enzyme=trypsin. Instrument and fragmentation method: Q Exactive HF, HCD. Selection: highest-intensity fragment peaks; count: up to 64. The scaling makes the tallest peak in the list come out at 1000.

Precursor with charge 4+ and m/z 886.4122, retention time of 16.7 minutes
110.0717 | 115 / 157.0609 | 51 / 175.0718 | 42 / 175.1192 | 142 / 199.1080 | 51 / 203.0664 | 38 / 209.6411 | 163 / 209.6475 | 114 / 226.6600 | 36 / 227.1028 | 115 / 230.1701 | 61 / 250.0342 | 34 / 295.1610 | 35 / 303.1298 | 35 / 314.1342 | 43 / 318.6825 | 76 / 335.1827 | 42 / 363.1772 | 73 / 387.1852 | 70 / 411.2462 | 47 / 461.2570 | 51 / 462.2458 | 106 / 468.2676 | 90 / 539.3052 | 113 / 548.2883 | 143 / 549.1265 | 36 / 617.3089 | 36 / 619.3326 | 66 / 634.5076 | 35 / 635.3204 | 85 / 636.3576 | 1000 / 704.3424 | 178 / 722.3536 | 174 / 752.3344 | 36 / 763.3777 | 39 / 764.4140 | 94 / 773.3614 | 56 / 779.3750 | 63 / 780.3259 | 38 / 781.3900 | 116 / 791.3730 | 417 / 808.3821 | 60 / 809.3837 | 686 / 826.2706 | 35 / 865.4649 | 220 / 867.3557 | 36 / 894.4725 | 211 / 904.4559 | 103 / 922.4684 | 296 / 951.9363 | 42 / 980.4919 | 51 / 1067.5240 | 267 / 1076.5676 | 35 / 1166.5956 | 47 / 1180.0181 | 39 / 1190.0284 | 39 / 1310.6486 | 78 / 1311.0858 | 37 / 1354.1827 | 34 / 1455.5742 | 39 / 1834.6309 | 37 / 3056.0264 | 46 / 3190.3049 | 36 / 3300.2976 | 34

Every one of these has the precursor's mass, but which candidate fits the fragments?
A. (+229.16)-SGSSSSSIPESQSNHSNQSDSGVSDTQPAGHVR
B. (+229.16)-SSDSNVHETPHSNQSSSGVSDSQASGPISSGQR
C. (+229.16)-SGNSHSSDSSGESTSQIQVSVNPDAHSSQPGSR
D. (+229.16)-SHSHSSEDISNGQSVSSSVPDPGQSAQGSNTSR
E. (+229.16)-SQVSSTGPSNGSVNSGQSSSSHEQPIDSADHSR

A; (+229.16)-SGSSSSSIPESQSNHSNQSDSGVSDTQPAGHVR. Matched b and y ion counts: 20 for A, 1 for B, 1 for C, 1 for D and 1 for E.

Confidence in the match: 0.99
Fragment annotation: 110.0717 is imm H | 157.0609 is SS-18 internal | 175.0718 is SS internal | 175.1192 is y1 | 199.1080 is PE-28 internal | 203.0664 is SD internal | 227.1028 is PE internal | 230.1701 is cleaved tag | 303.1298 is SQS internal | 314.1342 is PES internal | 318.6825 is y6(2+) | 363.1772 is PAGH internal | 411.2462 is y3 | 461.2570 is b3 | 462.2458 is PAGHV internal | 468.2676 is y4 | 539.3052 is y5 | 548.2883 is b4 | 617.3089 is b5-18 | 619.3326 is y6-17 | 635.3204 is b5 | 636.3576 is y6 | 704.3424 is b6-18 | 722.3536 is b6 | 764.4140 is y7 | 781.3900 is a7 | 791.3730 is b7-18 | 809.3837 is b7 | 865.4649 is y8 | 894.4725 is a8 | 904.4559 is b8-18 | 922.4684 is b8 | 951.9363 is b17(2+) | 980.4919 is y9 | 1067.5240 is y10 | 1166.5956 is y11 | 1180.0181 is b22-18(2+) | 1310.6486 is y13 | 1311.0858 is y25(2+)